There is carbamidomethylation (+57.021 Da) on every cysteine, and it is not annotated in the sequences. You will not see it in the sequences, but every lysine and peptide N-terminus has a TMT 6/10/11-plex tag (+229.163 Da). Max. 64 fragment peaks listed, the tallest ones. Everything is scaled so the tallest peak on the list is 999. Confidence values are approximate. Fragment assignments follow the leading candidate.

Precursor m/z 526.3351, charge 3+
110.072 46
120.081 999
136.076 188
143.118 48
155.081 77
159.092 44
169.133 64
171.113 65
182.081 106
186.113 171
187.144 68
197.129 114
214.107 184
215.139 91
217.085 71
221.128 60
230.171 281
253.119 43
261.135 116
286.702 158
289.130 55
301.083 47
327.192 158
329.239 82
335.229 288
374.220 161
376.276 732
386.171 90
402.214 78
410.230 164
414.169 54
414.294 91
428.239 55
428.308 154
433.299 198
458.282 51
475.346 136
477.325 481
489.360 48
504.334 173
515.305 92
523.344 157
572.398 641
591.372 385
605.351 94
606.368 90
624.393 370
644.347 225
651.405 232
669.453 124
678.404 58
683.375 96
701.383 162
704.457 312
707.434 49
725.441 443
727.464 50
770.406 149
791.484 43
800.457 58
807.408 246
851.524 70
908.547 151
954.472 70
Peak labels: 376.28 y1 +K | 475.35 y2 +V | 572.40 y3 +P | 286.70 y3^2 | 669.45 y4 +P | 335.23 y4^2 | 329.24 b1 +V | 428.31 b2 +V | 591.37 b3 +Y | 704.46 b4 +I | 851.52 b5 +F | 908.55 b6 +G | 155.08 internal-GP | 169.13 internal-PV-CO | 197.13 internal-PV | 120.08 F immonium | 136.08 Y immonium | 230.17 whole tag
Assignment: VVYIFGPPVK, 99%
Modified residues: only the fixed ones | Formula: C73[13C]8H127N13[15N]2O16 | Calculated mass: 1575.9794 Da | Mass error: +2.6 ppm | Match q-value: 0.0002 | From protein: GMP synthase [glutamine-hydrolyzing] (Gmps, Q4V7C6) | Position in protein: 560-569 | Species: Rattus norvegicus

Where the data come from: The sample was prepared from Rattus norvegicus. The study asks how gonadotropin-releasing hormone (GnRH) stimulation changes protein abundance and protein phosphorylation in the rat adenohypophysis, in relation to FSH synthesis and secretion. Male rats received a GnRH analog (gonadorelin) or served as negative controls, three pooled replicates per group. Samples were TMT-labelled, combined, fractionated by high-pH HPLC and analysed for the proteome and an IMAC-enriched phosphoproteome. Digestion: trypsin. Peptides were fragmented with HCD and the spectra were recorded on Q Exactive HF.